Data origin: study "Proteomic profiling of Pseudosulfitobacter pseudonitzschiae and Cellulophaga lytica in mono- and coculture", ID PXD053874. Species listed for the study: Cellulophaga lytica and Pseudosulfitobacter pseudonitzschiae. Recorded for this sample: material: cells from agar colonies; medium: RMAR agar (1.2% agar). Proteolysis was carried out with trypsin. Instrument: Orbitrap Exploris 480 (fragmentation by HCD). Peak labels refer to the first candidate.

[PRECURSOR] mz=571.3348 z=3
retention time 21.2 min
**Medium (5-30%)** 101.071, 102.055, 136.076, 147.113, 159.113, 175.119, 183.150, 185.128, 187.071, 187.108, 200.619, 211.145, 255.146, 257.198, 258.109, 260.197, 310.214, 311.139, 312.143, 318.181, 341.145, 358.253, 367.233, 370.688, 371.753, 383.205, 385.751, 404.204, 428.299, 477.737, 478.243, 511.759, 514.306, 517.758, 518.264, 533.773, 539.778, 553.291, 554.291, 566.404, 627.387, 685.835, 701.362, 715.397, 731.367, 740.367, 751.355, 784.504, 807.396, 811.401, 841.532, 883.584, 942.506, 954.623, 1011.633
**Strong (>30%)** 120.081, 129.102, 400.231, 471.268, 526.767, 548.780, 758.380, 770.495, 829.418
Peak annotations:
y1: 175.119
y4: 400.231
y4++: 200.619
y5: 471.268
y7: 701.362
y8: 758.380
y9: 829.418
y10: 942.506
b2: 257.198
b2++: 129.102
b5: 566.404
b7: 770.495
b7++: 385.751
b8: 883.584
b9: 954.623
b10: 1011.633
y4-NH3: 383.205
y8-H2O: 740.367
y8-H2O++: 370.688
y9-H2O: 811.401
internal-PI-CO: 183.150
internal-IA: 185.128
internal-GE: 187.071
internal-PI: 211.145
internal-AGE: 258.109
internal-PIV: 310.214
internal-GFI: 318.181
internal-PIVG: 367.233
internal-PIVGF: 514.306
internal-PIVGFI: 627.387
immonium E: 102.055
immonium F: 120.081
Proposed peptides:
  KKPIVGFIAGETAPAGR - 99%
Formula: C78H130N22O21
Error: +2.6 ppm
Backbone bonds with an ion: 9 of 16
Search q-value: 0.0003
Observed mass: 1710.983 Da
Residues whose order the peaks leave open: P3-V5, G6-F7, E11-T12, P14-G16